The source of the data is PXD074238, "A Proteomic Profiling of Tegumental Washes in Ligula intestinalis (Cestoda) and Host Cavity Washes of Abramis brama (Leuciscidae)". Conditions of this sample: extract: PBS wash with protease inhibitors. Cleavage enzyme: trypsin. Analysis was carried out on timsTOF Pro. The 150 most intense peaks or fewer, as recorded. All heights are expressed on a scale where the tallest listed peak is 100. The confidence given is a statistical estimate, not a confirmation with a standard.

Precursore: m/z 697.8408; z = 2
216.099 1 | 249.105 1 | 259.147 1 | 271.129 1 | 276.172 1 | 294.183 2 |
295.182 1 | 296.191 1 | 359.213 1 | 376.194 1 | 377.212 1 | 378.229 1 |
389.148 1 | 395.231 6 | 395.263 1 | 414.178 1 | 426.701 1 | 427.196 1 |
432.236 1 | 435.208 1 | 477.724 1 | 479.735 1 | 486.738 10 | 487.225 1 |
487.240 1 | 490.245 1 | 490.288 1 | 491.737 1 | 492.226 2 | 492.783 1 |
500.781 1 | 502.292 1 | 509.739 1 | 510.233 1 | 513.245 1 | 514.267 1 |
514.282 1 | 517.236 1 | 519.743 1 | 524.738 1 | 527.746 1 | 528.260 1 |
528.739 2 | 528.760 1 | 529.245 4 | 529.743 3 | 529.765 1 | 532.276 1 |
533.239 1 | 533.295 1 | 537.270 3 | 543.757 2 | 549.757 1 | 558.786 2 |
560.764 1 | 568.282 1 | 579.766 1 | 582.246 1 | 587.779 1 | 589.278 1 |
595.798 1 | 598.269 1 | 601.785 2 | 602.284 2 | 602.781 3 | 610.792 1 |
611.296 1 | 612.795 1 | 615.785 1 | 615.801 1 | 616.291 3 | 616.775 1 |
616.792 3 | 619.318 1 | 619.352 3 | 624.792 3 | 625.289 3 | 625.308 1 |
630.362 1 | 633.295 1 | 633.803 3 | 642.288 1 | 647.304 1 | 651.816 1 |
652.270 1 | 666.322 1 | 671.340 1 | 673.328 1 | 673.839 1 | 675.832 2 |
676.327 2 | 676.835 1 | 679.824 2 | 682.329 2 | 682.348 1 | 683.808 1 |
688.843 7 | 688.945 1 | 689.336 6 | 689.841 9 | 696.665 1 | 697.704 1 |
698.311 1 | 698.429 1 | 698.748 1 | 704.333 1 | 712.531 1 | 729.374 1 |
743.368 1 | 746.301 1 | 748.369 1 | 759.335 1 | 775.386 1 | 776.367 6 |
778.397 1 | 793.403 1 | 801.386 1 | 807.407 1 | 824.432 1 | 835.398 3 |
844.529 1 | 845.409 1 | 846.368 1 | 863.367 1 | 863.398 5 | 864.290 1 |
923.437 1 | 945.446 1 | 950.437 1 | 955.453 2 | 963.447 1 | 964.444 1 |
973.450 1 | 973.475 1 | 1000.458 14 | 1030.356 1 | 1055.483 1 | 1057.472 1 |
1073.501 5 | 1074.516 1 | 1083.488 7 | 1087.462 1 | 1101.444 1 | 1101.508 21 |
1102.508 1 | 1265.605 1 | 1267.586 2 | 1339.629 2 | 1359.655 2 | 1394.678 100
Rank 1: GFGR(me)GGTESHTFK (80%)
Precursor neutral mass: 1393.667 Da
Annotation: {"1394.678": "precursor", "1101.508": "b(11)", "1000.458": "b(10)", "689.841": "precursor-NH3++ isotope", "1083.488": "b(11)-H2O", "688.843": "precursor-H2O++", "776.367": "b(8)", "395.231": "y(3)", "689.336": "precursor-NH3++", "863.398": "b(9)", "529.245": "b(6)-NH3", "625.289": "b(12)++ isotope", "624.792": "b(12)++", "294.183": "y(2)", "602.284": "y(5)-NH3", "492.226": "b(10)-NH3++", "963.447": "y(9)", "759.335": "b(8)-NH3", "528.260": "b(6)-H2O", "619.318": "y(5)", "964.444": "y(9) isotope", "595.798": "y(11)++", "377.212": "y(3)-H2O", "748.369": "y(6)", "276.172": "y(2)-H2O", "514.282": "y(4)-H2O", "846.368": "b(9)-NH3", "216.099": "GGT internal", "1102.508": "b(11) isotope", "432.236": "b(4)", "615.785": "b(12)-H2O++", "945.446": "y(9)-H2O"}